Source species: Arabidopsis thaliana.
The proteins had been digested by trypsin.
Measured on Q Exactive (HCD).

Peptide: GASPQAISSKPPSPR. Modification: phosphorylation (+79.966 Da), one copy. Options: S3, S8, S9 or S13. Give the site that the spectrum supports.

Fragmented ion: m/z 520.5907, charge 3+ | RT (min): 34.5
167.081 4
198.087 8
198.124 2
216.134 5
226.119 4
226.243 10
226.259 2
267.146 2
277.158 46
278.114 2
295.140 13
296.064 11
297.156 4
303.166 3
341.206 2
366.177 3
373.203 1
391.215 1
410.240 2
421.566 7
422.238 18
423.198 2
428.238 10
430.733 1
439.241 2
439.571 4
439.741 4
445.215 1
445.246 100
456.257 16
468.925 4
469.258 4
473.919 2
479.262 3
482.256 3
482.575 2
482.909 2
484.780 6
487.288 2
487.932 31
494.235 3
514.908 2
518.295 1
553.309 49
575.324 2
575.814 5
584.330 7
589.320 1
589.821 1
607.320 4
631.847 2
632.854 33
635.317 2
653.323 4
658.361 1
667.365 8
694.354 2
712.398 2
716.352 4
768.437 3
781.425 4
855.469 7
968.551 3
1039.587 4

S3 is the site: GAS[+79.9663]PQAISSKPPSPR. Looking at b3 at 296.064, y8^2+ at 428.238 and y12^2+ at 632.854, the match is with S3, not with S8. Looking at b3 at 296.064, y8^2+ at 428.238 and y12^2+ at 632.854, the match is with S3, not with S9. The fragment evidence, y5^2+ at 277.158, y5 at 553.309 and y12^2+ at 632.854, agrees with S3 but not with S13.

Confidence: 99%
Matched peaks:
b3-98	198.09
int(PQ-28)	198.12
int(SK)	216.13
int(PQ)	226.12
y5^2+	277.16
b4-98	295.14
b3	296.06
int(PQA)	297.16
int(SSK)	303.17
y6^2+	341.21
int(PQAI)	410.24
y12^3+	422.24
b5-98	423.20
y8^2+	428.24
y4	456.26
y9^2+	484.78
p-98^3+	487.93
b6-98	494.24
y5	553.31
y11-18^2+	575.32
y11-17^2+	575.81
y11^2+	584.33
b7-98	607.32
y12^2+	632.85
y13-98^2+	667.37
b8-98	694.35
y13^2+	716.35
y7	768.44
y8	855.47
y9	968.55
y10	1039.59